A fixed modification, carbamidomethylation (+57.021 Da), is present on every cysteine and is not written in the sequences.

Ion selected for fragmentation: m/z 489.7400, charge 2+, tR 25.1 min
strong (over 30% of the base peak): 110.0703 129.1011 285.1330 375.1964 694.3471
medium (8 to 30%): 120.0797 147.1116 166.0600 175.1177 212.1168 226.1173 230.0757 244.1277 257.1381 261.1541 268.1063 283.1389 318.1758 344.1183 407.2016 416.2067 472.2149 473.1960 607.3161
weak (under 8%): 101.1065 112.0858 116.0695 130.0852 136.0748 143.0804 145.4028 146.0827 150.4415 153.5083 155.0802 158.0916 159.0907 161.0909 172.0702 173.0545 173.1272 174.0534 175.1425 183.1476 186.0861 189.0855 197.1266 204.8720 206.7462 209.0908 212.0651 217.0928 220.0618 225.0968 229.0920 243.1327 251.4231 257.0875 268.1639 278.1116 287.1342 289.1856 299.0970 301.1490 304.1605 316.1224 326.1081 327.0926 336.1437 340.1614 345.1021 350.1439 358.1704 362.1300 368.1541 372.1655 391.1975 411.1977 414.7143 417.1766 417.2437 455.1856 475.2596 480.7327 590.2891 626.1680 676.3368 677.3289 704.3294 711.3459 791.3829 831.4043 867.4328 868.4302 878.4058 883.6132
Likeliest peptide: FHSW[Trp->Kynurenin]LER (fairly confident)
Mods: oxidation to kynurenine on W4 | Molecular formula: C45H63N13O12 | Calculated mass: 977.4719 Da | Mass error: -6.6 ppm | Bond coverage: 6 of 6 | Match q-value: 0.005 | Measured neutral mass: 977.465 Da
Marked peaks:
694.3471 y5
285.1330 b2
110.0703 immonium H
416.2067 y6++
407.2016 y6-H2O++
175.1177 y1
257.1381 a2
607.3161 y4
120.0797 immonium F
590.2891 y4-NH3
676.3368 y5-H2O
225.0968 HS internal
831.4043 y6
417.2437 y3
287.1342 y2-NH3
278.1116 SW[Trp->Kynurenin] internal
480.7327 precursor-H2O++
159.0907 immonium W
391.1975 SW[Trp->Kynurenin]L internal
158.0916 y1-NH3
372.1655 b3
304.1605 y2
243.1327 LE internal
112.0858 immonium R-NH3

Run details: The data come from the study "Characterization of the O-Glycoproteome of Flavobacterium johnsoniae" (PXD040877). Sample source (organism): Flavobacterium johnsoniae UW101. Recorded for this sample: strain: UW101; material: soluble fraction; extract: SDS-PAGE gel bands, trypsin digest. Cleavage enzyme: trypsin. Mass spectrometer: Orbitrap Fusion Lumos.